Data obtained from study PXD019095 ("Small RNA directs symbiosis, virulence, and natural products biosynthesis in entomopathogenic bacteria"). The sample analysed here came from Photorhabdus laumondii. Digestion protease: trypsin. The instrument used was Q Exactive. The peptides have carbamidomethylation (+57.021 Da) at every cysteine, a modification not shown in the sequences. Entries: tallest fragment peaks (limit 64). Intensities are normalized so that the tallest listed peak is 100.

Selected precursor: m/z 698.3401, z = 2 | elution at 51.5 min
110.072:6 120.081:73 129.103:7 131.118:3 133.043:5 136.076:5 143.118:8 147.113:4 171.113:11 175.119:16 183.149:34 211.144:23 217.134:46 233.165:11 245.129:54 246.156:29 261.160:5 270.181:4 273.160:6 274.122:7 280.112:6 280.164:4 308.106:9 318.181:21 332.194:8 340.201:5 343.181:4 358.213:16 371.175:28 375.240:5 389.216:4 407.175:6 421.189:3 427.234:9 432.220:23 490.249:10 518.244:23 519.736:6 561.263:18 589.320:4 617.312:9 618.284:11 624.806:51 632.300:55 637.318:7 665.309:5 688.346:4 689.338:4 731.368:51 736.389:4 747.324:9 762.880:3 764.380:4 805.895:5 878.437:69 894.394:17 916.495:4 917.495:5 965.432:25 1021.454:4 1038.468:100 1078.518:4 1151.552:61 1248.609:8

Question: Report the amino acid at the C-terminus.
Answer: Arginine [R].

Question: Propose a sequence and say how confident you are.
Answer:
1. FPLCFVAEGEAR | 99%

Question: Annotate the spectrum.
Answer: 1038.47 -> y9, 120.08 -> imm(F), 878.44 -> y8, 1151.55 -> y10, 632.30 -> y6, 245.13 -> b2, 624.81 -> y11^2, 731.37 -> y7, 217.13 -> a2, 183.15 -> int PL-CO, 246.16 -> y2, 371.18 -> int PLC, 518.24 -> b4, 432.22 -> y4, 211.14 -> int PL, 318.18 -> int FVA, 561.26 -> y5, 175.12 -> y1, 358.21 -> b3, 171.11 -> int VA, 490.25 -> a4, 617.31 -> int PLCFV, 308.11 -> int CF, 1248.61 -> y11, 143.12 -> int VA-CO, 637.32 -> a5, 274.12 -> int LC, 280.11 -> int CF-CO, 407.18 -> int CFV, 519.74 -> y9^2, 340.20 -> b3-H2O, 133.04 -> imm(C(cam)), 665.31 -> b5, 689.34 -> precursor-H2O^2, 764.38 -> b6, 736.39 -> a6, 688.35 -> int PLCFVA, 421.19 -> int LCF

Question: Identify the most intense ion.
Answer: That peak, m/z 1038.468, is y9: the last 9 residues (CFVAEGEAR), charge 1+.

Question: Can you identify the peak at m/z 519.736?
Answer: m/z 519.736 is assigned as y9^2, that is, the last 9 residues (CFVAEGEAR), charge 2+.

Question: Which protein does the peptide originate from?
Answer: RNA chaperone ProQ (proQ, Q7N3N2), residues 21 to 32.

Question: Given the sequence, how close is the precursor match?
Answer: Error in ppm: +0.3 (calculated m/z 698.3399).